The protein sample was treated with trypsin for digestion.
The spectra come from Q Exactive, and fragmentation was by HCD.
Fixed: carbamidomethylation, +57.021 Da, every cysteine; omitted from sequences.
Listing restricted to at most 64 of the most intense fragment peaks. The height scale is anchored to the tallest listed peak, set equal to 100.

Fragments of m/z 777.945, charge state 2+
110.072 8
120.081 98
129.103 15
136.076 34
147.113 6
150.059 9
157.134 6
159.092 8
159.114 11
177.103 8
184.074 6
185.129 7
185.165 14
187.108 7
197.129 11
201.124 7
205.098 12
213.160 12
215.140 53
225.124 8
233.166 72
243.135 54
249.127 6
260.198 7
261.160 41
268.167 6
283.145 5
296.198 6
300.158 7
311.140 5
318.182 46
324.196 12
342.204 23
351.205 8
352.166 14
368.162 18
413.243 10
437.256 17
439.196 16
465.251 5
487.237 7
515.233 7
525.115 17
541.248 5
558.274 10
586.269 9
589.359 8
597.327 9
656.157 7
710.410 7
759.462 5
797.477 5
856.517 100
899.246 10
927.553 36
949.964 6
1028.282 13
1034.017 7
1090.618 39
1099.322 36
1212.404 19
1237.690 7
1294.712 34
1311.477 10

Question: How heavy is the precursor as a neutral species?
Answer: 1553.875 Da [(m/z − 1.00728) × 2].

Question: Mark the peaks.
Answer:
120.081,Imm-F
129.103,y1-H2O
136.076,Imm-Y
147.113,y1
177.103,internal-FG-CO
197.129,internal-LT-H2O
201.124,internal-TV
205.098,internal-FG
215.140,internal-LT
225.124,internal-EL-H2O
233.166,a2
243.135,internal-EL
260.198,y2
261.160,b2
268.167,internal-PGL
283.145,internal-FY-CO
311.140,internal-FY
318.182,b3
342.204,internal-VEL
352.166,internal-FGF
368.162,internal-GFY
437.256,a4
439.196,internal-GFYA
465.251,b4
515.233,internal-FGFY
589.359,y5
597.327,internal-PGLTVE
759.462,y7
856.517,y8
927.553,y9
1090.618,y10
1237.690,y11
1294.712,y12

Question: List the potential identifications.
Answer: IFGFYAPGLTVELK
Est. probability: 90%